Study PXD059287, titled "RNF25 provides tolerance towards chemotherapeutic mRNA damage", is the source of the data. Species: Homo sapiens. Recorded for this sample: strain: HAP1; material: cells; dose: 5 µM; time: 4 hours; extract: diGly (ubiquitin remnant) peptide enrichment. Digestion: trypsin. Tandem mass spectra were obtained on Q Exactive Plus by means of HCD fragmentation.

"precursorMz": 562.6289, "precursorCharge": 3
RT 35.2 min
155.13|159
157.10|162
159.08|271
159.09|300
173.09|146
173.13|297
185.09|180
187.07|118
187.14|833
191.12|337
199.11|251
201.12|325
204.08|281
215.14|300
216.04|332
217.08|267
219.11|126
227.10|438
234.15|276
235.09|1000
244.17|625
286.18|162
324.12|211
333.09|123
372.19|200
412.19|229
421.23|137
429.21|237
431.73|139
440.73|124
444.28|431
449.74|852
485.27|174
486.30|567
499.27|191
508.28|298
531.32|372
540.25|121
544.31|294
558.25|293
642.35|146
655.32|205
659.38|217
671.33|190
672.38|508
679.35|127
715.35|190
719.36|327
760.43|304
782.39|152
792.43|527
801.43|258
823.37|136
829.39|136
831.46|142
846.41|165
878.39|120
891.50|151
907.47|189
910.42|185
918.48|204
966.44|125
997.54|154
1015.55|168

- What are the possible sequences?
  DAK[+114.0429]EIPSATQSPISK (99%)

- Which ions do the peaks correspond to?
  - 159.08: a2
- 187.07: b2
- 234.15: y2
- 412.19: b3-NH3
- 429.21: b3
- 444.28: y4
- 485.27: internal-K[+114.0429]EI
- 499.27: y10-H2O^2
- 508.28: y10^2
- 531.32: y5
- 540.25: b4-H2O
- 558.25: b4
- 642.35: y6-NH3
- 659.38: y6
- 671.33: b5
- 760.43: y7
- 831.46: y8
- 918.48: y9
- 997.54: y10-H2O
- 1015.55: y10

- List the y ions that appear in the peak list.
  y2, y4, y5, y6, y7, y8, y9 and y10.

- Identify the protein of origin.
  Myb-binding protein 1A (MYBBP1A, Q9BQG0), residues 1153 to 1167.

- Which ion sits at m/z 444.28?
  m/z 444.28 is y4: the last 4 residues (PISK), charge 1+.

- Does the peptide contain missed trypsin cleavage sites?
  No, none.